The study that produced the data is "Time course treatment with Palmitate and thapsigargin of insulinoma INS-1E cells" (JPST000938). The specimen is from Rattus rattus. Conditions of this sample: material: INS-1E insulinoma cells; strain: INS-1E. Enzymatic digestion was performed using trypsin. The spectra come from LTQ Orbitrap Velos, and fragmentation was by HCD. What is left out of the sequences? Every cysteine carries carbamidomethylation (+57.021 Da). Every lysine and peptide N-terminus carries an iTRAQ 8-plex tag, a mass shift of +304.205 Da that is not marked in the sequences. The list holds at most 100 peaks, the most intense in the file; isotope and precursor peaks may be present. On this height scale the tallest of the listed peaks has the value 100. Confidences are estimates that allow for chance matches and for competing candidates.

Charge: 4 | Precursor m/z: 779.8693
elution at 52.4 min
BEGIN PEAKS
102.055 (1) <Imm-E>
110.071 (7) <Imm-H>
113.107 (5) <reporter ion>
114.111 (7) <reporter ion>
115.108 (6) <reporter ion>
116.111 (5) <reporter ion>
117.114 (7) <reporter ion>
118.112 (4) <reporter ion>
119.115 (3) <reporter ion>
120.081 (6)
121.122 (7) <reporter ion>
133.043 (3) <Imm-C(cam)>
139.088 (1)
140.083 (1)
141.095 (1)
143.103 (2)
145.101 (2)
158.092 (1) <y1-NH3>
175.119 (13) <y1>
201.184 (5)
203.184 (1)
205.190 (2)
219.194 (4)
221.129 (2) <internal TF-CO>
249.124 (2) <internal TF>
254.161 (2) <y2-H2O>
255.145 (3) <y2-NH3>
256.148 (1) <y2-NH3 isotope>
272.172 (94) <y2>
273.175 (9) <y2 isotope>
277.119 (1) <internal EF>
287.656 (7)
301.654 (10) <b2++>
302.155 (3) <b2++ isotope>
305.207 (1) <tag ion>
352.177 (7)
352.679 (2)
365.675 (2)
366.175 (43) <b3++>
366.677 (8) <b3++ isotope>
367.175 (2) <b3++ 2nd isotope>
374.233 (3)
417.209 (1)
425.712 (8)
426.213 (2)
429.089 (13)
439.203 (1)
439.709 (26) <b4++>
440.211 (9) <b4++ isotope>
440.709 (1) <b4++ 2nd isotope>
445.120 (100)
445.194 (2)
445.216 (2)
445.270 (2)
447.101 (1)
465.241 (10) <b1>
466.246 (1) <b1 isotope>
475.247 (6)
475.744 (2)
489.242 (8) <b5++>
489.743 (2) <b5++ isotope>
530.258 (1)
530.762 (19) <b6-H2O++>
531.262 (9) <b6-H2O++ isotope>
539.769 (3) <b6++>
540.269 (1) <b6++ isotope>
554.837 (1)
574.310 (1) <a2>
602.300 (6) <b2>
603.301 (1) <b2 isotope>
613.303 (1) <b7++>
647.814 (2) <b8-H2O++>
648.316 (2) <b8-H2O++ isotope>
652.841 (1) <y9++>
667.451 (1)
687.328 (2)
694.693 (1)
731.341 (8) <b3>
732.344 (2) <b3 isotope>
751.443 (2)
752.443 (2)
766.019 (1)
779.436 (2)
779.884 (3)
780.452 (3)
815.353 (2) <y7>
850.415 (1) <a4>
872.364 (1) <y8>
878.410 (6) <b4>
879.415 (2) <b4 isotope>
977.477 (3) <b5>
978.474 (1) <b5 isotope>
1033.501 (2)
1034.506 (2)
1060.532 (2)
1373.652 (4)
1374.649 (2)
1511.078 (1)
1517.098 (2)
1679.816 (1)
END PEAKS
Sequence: CHEFVTFSCPGADKGPDTDDPR - high
Mods: only the fixed ones; Elemental formula: C119[13C]14H202N36[15N]2O44S2; Error: -3.5 ppm; Share of listed intensity explained: 63%; Bonds covered: 12 of 21; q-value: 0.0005; Protein: Protein kinase C alpha type (Prkca, P05696); Position in protein: 78-99; Measured neutral mass: 3115.448 Da; Order not shown by the fragments: S8-D13, P16-D20